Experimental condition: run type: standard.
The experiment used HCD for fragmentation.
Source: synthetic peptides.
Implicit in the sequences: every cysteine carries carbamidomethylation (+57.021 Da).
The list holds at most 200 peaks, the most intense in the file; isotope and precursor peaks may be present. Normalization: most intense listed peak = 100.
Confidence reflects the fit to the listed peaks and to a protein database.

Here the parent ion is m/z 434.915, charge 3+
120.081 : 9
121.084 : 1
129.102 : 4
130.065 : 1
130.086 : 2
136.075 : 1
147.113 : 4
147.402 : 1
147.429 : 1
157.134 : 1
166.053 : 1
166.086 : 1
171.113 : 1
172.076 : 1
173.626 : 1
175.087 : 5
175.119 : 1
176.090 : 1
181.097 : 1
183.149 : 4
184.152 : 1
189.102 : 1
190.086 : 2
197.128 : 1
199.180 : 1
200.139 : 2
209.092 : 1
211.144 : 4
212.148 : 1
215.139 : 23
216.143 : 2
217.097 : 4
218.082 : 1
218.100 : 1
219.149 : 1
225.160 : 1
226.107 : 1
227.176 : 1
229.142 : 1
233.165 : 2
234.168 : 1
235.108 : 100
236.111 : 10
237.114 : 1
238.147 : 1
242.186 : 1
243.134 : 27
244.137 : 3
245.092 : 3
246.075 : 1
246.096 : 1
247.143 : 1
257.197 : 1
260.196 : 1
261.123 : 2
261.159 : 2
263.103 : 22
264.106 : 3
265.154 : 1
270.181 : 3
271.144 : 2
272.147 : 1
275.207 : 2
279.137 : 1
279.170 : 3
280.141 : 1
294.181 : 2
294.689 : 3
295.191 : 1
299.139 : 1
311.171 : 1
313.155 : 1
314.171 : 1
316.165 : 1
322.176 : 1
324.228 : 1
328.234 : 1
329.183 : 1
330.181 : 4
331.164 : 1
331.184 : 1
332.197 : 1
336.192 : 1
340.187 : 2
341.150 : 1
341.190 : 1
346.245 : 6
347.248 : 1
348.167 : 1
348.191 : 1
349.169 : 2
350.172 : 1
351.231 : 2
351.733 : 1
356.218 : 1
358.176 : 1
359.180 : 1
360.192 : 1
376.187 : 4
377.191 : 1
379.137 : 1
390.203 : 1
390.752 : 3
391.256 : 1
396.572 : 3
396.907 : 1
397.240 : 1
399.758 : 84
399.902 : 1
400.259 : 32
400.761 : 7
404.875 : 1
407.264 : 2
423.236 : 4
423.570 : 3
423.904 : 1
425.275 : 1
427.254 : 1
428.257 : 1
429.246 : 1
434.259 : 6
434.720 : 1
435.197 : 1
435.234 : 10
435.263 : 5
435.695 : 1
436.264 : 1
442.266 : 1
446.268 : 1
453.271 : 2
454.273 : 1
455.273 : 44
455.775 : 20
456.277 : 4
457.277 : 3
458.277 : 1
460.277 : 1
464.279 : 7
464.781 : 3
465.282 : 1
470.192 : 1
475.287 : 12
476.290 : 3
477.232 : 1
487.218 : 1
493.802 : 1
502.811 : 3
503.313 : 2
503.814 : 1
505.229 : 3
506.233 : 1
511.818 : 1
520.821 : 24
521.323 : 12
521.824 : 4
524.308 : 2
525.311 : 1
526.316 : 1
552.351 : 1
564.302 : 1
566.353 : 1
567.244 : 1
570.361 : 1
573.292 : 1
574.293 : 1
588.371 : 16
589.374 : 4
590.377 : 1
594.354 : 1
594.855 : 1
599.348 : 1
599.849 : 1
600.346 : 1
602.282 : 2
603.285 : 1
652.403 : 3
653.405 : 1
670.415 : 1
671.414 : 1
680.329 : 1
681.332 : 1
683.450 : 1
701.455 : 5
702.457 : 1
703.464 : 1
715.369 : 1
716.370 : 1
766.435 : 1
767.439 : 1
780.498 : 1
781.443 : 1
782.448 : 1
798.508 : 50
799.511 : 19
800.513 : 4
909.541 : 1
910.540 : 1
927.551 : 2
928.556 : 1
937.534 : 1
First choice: DFLEPLLEAKK
Certainty: high, 99%
Other possibilities: none in contention
Molecular formula: C61H99N13O18
Theoretical neutral mass: 1301.7231 Da
Cleavages seen: 10 of 10
Measured neutral mass: 1301.723 Da
Peaks accounted for: 147.113 is y(1), 275.207 is y(2), 346.245 is y(3), 173.626 is y(3)++, 475.287 is y(4), 238.147 is y(4)++, 588.371 is y(5), 294.689 is y(5)++, 701.455 is y(6), 351.231 is y(6)++, 798.508 is y(7), 399.758 is y(7)++, 927.551 is y(8), 464.279 is y(8)++, 520.821 is y(9)++, 594.354 is y(10)++, 396.572 is y(10)+++, 263.103 is b(2), 376.187 is b(3), 505.229 is b(4), 602.282 is b(5), 715.369 is b(6), 129.102 is y(1)-H2O, 130.086 is y(1)-NH3, 257.197 is y(2)-H2O, 328.234 is y(3)-H2O, 457.277 is y(4)-H2O, 229.142 is y(4)-H2O++, 570.361 is y(5)-H2O, 683.450 is y(6)-H2O, 780.498 is y(7)-H2O, 390.752 is y(7)-H2O++, 909.541 is y(8)-H2O, 455.273 is y(8)-H2O++, 511.818 is y(9)-H2O++, 245.092 is b(2)-H2O, 358.176 is b(3)-H2O, 487.218 is b(4)-H2O, 235.108 is a(2), 348.191 is a(3), 477.232 is a(4), 183.149 is int. PL-CO, 199.180 is int. LL-CO, 200.139 is int. AK, 211.144 is int. PL, 215.139 is int. LE-CO, 227.176 is int. LL, 233.165 is int. FL-CO, 243.134 is int. LE, 261.159 is int. FL, 311.171 is int. EAK-H2O, 314.171 is int. LEA, 322.176 is int. LEP-H2O, 324.228 is int. PLL, 329.183 is int. EAK, 340.187 is int. LEP, 356.218 is int. LLE, 390.203 is int. FLE, 427.254 is int. LLEA, 442.266 is int. LEAK, 453.271 is int. LEPL, 524.308 is int. PLLEA, 652.403 is int. PLLEAK, 120.081 is Imm-F, 121.084 is Imm-F M+1, 184.152 is int. PL-CO M+1, 212.148 is int. PL M+1, 216.143 is int. LE-CO M+1, 234.168 is int. FL-CO M+1, 236.111 is a(2) M+1, 237.114 is a(2) M+2, 244.137 is int. LE M+1, 246.096 is b(2)-H2O M+1, 264.106 is b(2) M+1, 295.191 is y(5)++ M+1, 341.190 is int. LEP M+1, 347.248 is y(3) M+1, 351.733 is y(6)++ M+1, 359.180 is b(3)-H2O M+1, 377.191 is b(3) M+1, 391.256 is y(7)-H2O++ M+1, 396.907 is y(10)+++ M+1, 397.240 is y(10)+++ M+2, 400.259 is y(7)++ M+1, 400.761 is y(7)++ M+2, 428.257 is int. LLEA M+1, 454.273 is int. LEPL M+1, 455.775 is y(8)-H2O++ M+1, 456.277 is y(8)-H2O++ M+2, 458.277 is y(4)-H2O M+1, 464.781 is y(8)++ M+1, 465.282 is y(8)++ M+2, 476.290 is y(4) M+1, 506.233 is b(4) M+1, 521.323 is y(9)++ M+1, 521.824 is y(9)++ M+2, 525.311 is int. PLLEA M+1, 589.374 is y(5) M+1, 590.377 is y(5) M+2, 594.855 is y(10)++ M+1, 603.285 is b(5) M+1, 653.405 is int. PLLEAK M+1, 702.457 is y(6) M+1, 703.464 is y(6) M+2, 716.370 is b(6) M+1, 799.511 is y(7) M+1, 800.513 is y(7) M+2, 910.540 is y(8)-H2O M+1, 928.556 is y(8) M+1